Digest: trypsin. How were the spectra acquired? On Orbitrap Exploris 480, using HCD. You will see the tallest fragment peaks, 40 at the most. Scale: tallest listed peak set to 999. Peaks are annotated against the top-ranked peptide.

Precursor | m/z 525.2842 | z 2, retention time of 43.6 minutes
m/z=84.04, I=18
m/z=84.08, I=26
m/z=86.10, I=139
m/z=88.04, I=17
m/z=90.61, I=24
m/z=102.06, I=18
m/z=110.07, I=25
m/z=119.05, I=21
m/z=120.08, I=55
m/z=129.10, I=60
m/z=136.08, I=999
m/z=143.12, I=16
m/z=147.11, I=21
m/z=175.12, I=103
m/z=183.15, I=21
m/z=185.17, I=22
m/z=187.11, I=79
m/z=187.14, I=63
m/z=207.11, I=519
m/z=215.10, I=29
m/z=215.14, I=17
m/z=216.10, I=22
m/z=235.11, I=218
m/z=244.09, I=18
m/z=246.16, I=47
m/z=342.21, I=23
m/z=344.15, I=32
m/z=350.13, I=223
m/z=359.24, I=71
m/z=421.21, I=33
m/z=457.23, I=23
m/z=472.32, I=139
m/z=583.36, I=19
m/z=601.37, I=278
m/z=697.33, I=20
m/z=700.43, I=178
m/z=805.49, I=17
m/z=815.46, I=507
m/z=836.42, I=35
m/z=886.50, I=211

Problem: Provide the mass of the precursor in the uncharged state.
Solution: 1048.554 Da, i.e. (m/z − 1.00728) × 2.

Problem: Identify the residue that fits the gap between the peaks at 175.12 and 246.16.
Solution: Gap: 71.04 | Match: alanine (A) | Residue mass: 71.04

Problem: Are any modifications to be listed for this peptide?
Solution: No reportable modification.

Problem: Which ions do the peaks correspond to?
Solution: imm Y = 136.08 | a2 = 207.11 | y7 = 815.46 | y5 = 601.37 | b3 = 350.13 | b2 = 235.11 | y8 = 886.50 | y6 = 700.43 | y4 = 472.32 | imm L/I = 86.10 | y1 = 175.12 | int. DV-28 = 187.11 | y3 = 359.24 | y2 = 246.16 | int. DVE = 344.15 | int. DV = 215.10 | y3-17 = 342.21 | int. DVEI = 457.23 | y5-18 = 583.36 | imm E = 102.06 | imm E-18 = 84.04 | imm D = 88.04

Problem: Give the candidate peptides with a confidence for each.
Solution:
1. YADVEIIAR | 0.99

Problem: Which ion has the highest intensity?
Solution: The ion at m/z 136.08 is imm Y, corresponding to the immonium ion of tyrosine.

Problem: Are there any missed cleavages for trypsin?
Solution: There are none.

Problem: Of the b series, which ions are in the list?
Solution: b2 and b3.

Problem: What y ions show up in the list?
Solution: y1, y2, y3, y4, y5, y6, y7 and y8.